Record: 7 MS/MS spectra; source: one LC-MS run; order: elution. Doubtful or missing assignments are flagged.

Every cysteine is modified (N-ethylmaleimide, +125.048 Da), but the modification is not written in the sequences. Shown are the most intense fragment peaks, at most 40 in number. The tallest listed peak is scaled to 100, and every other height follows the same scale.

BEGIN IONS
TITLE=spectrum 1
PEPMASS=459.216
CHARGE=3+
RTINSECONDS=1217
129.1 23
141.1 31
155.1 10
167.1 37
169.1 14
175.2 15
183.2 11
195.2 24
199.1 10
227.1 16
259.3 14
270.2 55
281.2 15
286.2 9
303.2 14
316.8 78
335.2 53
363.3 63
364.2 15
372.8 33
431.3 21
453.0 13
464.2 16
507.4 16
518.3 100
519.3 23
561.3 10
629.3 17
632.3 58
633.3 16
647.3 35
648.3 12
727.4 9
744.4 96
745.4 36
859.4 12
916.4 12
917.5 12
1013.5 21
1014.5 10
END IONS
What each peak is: {"y1 +R": 175.2, "y2 +Q": 303.2, "y3 +Q": 431.3, "y4 +S": 518.3, "y5 +E": 647.3, "y6 +P": 744.4, "y6^2": 372.8, "y7 +D": 859.4, "y8 +G": 916.4, "y9 +P": 1013.5, "y9^2": 507.4, "b2 +(+26)-AA": 169.1, "b4 +GH": 363.3, "b6^2 +PG": 259.3, "b7 +D": 632.3, "b7^2": 316.8, "y2-NH3": 286.2, "y5-H2O": 629.3, "y6-NH3": 727.4, "b10-H2O^2": 464.2, "a2": 141.1, "a4": 335.2, "b4 M+1": 364.2, "y4 M+1": 519.3, "b7 M+1": 633.3, "y5 M+1": 648.3, "y6 M+1": 745.4, "y9 M+1": 1014.5}
Peptide matches: {"(+26)-AAGHPGDPESQQR": 0.90}
Bond coverage: 10 of 12

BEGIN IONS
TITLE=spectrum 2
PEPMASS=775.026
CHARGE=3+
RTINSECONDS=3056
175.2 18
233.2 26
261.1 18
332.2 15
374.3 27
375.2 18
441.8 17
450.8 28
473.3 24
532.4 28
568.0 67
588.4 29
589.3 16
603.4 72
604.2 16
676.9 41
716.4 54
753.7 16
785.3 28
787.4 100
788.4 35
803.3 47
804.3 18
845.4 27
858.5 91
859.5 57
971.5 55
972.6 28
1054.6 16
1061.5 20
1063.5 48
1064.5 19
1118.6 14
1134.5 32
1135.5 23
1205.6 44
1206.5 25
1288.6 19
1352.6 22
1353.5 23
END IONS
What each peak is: {"y1 +R": 175.2, "y3 +AQ": 374.3, "y4 +V": 473.3, "y5 +D": 588.4, "y6 +Q": 716.4, "y7 +A": 787.4, "y8 +A": 858.5, "y9 +L": 971.5, "y10 +M(ox)": 1118.6, "b7": 803.3, "b8^2 +P": 450.8, "b9 +Y": 1063.5, "b9^2": 532.4, "b10 +A": 1134.5, "b10^2": 568.0, "b11 +A": 1205.6, "b11^2": 603.4, "b12 +M(ox)": 1352.6, "b12^2": 676.9, "b7-H2O": 785.3, "y7 M+1": 788.4, "b7 M+1": 804.3, "y8 M+1": 859.5, "y9 M+1": 972.6, "b9 M+1": 1064.5, "b10 M+1": 1135.5, "b11 M+1": 1206.5}
Peptide matches: {"(ac)-ADRDESSPYAAM(ox)LAAQDVAQR": 0.35}

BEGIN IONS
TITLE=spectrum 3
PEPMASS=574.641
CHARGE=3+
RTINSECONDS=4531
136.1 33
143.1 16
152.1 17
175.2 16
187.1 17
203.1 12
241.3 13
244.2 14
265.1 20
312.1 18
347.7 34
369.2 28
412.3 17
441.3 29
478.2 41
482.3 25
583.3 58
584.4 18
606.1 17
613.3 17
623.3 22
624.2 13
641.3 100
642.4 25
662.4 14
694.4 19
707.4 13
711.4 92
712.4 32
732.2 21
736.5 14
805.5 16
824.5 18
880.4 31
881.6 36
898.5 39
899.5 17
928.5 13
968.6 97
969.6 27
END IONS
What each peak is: {"y1 +R": 175.2, "y2 +H": 312.1, "y3 +G": 369.2, "y4 +I": 482.3, "y5 +T": 583.3, "y6 +Q": 711.4, "y7 +I": 824.5, "y8 +G": 881.6, "y9 +S": 968.6, "b4": 478.2, "b5 +Y": 641.3, "b8 +ISG": 898.5, "y6-NH3": 694.4, "b6-H2O": 736.5, "b7-H2O^2": 412.3, "b8-H2O": 880.4, "a1": 152.1, "a2": 265.1, "a5": 613.3, "b5-H2O or y11^2": 623.3, "immonium Y": 136.1, "y5 M+1": 584.4, "b5 M+1": 642.4, "y6 M+1": 712.4, "b8 M+1": 899.5, "y9 M+1": 969.6}
Peptide matches: {"(ac)-HIANYISGIQTIGHR": 0.55}

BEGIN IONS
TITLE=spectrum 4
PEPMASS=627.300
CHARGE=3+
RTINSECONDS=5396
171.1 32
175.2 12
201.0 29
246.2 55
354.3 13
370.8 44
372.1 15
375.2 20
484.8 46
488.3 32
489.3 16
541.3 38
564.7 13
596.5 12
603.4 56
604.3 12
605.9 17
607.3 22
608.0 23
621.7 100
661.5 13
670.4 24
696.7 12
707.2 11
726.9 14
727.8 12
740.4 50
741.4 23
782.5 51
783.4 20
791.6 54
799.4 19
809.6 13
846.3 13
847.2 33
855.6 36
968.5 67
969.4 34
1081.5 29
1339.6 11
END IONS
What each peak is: {"y1 +R": 175.2, "y2 +A": 246.2, "y3 +E": 375.2, "y4 +L": 488.3, "y5 +D": 603.4, "y6 +H": 740.4, "y6^2": 370.8, "y7 +C": 968.5, "y7^2": 484.8, "y8 +I": 1081.5, "y9^2 +E": 605.9, "y10 +E": 1339.6, "y11^2 +L": 726.9, "y12^2 +E": 791.6, "y13^2 +Q": 855.6, "b1 +(ac)-K": 171.1, "b6": 799.4, "b10^2": 696.7, "y10-H2O^2": 661.5, "y13-H2O^2": 846.3, "b4 or y8^2": 541.3, "b5 or y10^2": 670.4, "y5 M+1": 604.3, "y6 M+1": 741.4, "y7 M+1": 969.4}
Peptide matches: {"(ac)-KQELEEICHDLEAR": 0.90}
Bond coverage: 13 of 13

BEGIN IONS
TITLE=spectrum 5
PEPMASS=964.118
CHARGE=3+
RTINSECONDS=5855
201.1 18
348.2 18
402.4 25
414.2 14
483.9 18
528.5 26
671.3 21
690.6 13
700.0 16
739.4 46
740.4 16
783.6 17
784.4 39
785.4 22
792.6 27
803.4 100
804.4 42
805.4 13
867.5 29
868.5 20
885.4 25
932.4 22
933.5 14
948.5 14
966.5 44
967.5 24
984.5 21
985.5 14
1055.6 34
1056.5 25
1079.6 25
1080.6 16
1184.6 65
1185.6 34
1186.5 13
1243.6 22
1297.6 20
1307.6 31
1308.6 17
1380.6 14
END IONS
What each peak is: {"y7": 803.4, "y7^2": 402.4, "y8 +E": 932.4, "y9 +F": 1079.6, "y10 +C": 1307.6, "b3 +(ac)-AYH": 414.2, "b5 +EQ": 671.3, "b6 +L": 784.4, "b7 +T": 885.4, "b8 +V": 984.5, "b9 +A": 1055.6, "b9^2": 528.5, "b10 +E": 1184.6, "b11 +I": 1297.6, "b12^2 +T": 700.0, "b14^2 +NA": 792.6, "b7-H2O": 867.5, "b8-H2O": 966.5, "b14-H2O^2": 783.6, "y7 M+1": 804.4, "b7-H2O M+1": 868.5, "y8 M+1": 933.5, "b8 M+1": 985.5, "b9 M+1": 1056.5, "y9 M+1": 1080.6, "y10 M+1": 1308.6}
Peptide matches: {"(ac)-AYHEQLTVAEITNACFEPANQM(ox)VK": 0.70}

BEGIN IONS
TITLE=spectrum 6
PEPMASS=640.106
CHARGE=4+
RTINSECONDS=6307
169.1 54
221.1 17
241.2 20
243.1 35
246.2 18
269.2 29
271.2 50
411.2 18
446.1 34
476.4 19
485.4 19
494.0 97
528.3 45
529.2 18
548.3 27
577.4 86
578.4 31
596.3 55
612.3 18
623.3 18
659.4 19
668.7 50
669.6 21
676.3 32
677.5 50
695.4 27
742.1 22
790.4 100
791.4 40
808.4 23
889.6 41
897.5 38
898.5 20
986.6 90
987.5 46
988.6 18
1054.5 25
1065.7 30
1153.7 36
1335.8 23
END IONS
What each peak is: {"y2 +VK": 246.2, "y4 +TE": 476.4, "y5 +T": 577.4, "y6 +V": 676.3, "y7 +N": 790.4, "y8 +V": 889.6, "y9 +P": 986.6, "y9^2": 494.0, "b2 +(ac)-VE": 271.2, "b5 +TGV": 528.3, "b10": 1054.5, "b11 +V": 1153.7, "b13^2 +VT": 677.5, "y6-NH3": 659.4, "b4-H2O": 411.2, "b6-H2O": 623.3, "b13-H2O": 1335.8, "b14-H2O^2": 742.1, "a2": 243.1, "b5 M+1": 529.2, "y5 M+1": 578.4, "y7 M+1": 791.4, "y9 M+1": 987.5}
Peptide matches: {"(ac)-VETGVLKPGMVVTFAPVNVTTEVK": 0.85}
Bond coverage: 12 of 23

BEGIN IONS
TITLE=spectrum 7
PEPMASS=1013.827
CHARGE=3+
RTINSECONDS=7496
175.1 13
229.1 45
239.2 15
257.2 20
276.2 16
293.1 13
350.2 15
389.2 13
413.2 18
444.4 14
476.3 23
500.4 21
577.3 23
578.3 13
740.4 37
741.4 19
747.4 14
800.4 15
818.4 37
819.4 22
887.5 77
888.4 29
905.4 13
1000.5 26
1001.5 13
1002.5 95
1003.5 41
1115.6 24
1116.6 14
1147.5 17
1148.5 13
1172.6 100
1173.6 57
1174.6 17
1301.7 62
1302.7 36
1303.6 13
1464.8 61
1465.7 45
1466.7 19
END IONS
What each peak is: {"y1 +R": 175.1, "y2 +T": 276.2, "y3 +I": 389.2, "y4 +S": 476.3, "y5 +T": 577.3, "y6 +Y": 740.4, "y7 +F": 887.5, "y7^2": 444.4, "y8 +D": 1002.5, "y9 +I": 1115.6, "y10 +G": 1172.6, "y11 +E": 1301.7, "y12 +Y": 1464.8, "b2 +(ac)-TL": 257.2, "b7": 747.4, "b8 +A": 818.4, "b9 +S": 905.4, "b11 +IE": 1147.5, "b2-H2O": 239.2, "b4-H2O": 413.2, "b8-H2O": 800.4, "b10-H2O": 1000.5, "a2": 229.1, "y6 M+1": 741.4, "b8 M+1": 819.4, "y8 M+1": 1003.5, "y9 M+1": 1116.6, "b11 M+1": 1148.5, "y10 M+1": 1173.6, "y11 M+1": 1302.7, "y12 M+1": 1465.7}
Peptide matches: {"(ac)-TLSSSTQASIEIDSLYEGIDFYTSITR": 0.75}

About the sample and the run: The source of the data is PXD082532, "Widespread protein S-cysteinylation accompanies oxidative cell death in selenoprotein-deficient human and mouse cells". Species in the dataset: Homo sapiens and Mus musculus. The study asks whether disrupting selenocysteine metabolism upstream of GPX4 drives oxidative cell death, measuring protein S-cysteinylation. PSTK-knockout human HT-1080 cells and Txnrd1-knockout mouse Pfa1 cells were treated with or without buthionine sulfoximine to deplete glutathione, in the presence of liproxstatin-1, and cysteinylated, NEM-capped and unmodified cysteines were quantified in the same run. Sample details: extract: in-gel tryptic digest. Cleavage enzyme: trypsin. Spectra were recorded on Orbitrap Fusion Lumos using HCD fragmentation. The fragment scans are low resolution (about ±0.5 m/z).